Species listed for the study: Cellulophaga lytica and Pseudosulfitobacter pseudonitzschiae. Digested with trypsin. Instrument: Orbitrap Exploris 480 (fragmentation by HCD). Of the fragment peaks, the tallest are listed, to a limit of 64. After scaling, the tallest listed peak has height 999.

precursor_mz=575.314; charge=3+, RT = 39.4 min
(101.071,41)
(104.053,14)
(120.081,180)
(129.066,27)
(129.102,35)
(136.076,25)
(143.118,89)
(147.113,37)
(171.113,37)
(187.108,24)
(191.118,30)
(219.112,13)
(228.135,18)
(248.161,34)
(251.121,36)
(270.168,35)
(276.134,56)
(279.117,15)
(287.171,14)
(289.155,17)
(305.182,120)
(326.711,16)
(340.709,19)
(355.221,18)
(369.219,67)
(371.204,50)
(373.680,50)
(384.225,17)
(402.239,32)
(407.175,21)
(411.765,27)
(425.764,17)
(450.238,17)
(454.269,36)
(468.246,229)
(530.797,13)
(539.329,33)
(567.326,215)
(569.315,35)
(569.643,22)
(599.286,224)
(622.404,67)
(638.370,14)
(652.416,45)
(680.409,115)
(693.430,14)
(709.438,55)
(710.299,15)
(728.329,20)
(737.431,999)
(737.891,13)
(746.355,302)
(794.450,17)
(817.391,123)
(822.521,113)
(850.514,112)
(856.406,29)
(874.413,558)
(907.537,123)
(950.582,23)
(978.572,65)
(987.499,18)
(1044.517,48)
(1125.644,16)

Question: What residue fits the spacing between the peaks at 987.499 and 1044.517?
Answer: With a residue mass of 57.021, glycine (G) matches the gap of 57.018.

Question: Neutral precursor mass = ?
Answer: First m/z − 1.00728, then × 3: 1722.920 Da.

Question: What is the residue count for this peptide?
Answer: A total of 16 residues.

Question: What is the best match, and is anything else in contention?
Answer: DVRPVLGIGAFMYGTK - 99%

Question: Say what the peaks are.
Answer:
internal GA-CO	101.071
imm(M)	104.053
imm(F)	120.081
internal GA	129.066
y1-H2O	129.102
imm(Y)	136.076
internal LG-CO	143.118
y1	147.113
internal LG	171.113
a2	187.108
internal AF-CO	191.118
internal AF	219.112
internal GIG	228.135
y2	248.161
internal FM-CO	251.121
internal GAF	276.134
internal FM	279.117
y3-H2O	287.171
y3	305.182
b6++	340.709
b7++	369.219
b3	371.204
y6++	373.680
internal GAFM	407.175
b8++	425.764
y4-H2O	450.238
b9++	454.269
y4	468.246
a5	539.329
b5	567.326
y5	599.286
a6	652.416
b6	680.409
a7	709.438
b7	737.431
y6	746.355
y7	817.391
a8	822.521
b8	850.514
y8-H2O	856.406
y8	874.413
b9	907.537
a10	950.582
b10	978.572
y9	987.499
y10	1044.517
b11	1125.644